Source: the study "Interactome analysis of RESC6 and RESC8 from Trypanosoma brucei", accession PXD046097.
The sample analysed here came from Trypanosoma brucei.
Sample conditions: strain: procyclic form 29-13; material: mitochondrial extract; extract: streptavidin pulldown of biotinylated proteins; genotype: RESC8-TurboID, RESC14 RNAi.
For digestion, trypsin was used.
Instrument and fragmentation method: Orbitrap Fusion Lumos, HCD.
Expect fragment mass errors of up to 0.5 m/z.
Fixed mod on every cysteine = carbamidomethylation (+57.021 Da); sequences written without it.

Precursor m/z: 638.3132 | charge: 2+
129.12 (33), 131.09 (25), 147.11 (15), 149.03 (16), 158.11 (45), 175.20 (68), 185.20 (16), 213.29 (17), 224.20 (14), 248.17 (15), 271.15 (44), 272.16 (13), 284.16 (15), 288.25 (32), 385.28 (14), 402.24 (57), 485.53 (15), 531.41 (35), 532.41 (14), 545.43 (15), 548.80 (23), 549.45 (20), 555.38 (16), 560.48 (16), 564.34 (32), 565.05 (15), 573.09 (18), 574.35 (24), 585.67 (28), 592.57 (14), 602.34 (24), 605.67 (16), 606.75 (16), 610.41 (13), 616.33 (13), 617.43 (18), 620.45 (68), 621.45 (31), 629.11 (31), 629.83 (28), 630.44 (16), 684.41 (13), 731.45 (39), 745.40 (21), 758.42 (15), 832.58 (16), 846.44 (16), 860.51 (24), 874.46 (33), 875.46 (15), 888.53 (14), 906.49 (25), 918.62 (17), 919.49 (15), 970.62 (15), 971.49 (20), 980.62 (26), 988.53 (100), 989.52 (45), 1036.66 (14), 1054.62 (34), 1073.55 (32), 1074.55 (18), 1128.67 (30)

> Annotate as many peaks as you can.
y(1) at 175.20, y(4) at 402.24, y(5) at 531.41, y(7) at 731.45, y(8) at 860.51, y(9) at 988.53, y(10)++ at 573.09, b(4) at 545.43, b(5) at 616.33, b(6) at 745.40, b(7) at 874.46, y(4)-NH3 at 385.28, b(2)-NH3 at 271.15, a(7) at 846.44, y(2) or b(2) at 288.25, b(9)-NH3 or y(9)-NH3 at 971.49, precursor-H2O++ at 629.11, y(5) iso1 at 532.41, b(7) iso1 at 875.46, y(9) iso1 at 989.52

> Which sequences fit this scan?
MRQEAEEGGIR (prob. 99%)

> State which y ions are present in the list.
y1, y4, y5, y7, y8, y9 and y10.

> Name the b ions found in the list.
b4, b5, b6 and b7.

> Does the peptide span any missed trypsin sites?
Missed sites: 1, after R2.